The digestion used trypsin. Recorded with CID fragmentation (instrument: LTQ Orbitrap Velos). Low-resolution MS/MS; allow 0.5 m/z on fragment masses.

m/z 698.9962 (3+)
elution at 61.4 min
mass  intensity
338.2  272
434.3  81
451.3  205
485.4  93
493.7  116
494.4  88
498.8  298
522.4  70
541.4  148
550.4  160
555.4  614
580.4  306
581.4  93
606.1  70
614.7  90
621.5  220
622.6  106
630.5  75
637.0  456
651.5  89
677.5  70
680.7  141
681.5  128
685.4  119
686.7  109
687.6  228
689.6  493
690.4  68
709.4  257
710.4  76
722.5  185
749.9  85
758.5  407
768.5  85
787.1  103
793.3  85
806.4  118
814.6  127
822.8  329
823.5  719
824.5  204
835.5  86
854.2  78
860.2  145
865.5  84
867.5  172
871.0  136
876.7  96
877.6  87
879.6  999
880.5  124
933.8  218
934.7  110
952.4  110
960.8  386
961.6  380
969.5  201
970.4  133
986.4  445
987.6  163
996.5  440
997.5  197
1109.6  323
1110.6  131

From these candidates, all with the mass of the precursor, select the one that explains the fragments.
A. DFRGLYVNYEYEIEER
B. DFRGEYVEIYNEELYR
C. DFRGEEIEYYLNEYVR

B, namely DFRGEYVEIYNEELYR. The matched b and y ions number 4 for A, 21 for B and 5 for C.

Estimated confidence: 99%
Marked peaks:
879.6	b14^2
823.5	y6
555.4	b9^2
637.0	b10^2
986.4	y7
996.5	b8
758.5	b12^2
960.8	b15^2
822.8	b13^2
1109.6	b9
580.4	y4
498.8	b8^2
338.2	y2
709.4	y5
451.3	y3
824.5	y6 M+1
969.5	y7-NH3
997.5	b8 M+1
867.5	b7
987.6	y7 M+1
550.4	y8^2
970.4	y7-NH3 M+1
1110.6	b9 M+1
806.4	y6-NH3
581.4	y4 M+1
768.5	b6
434.3	y3-NH3 or b7^2
710.4	y5 M+1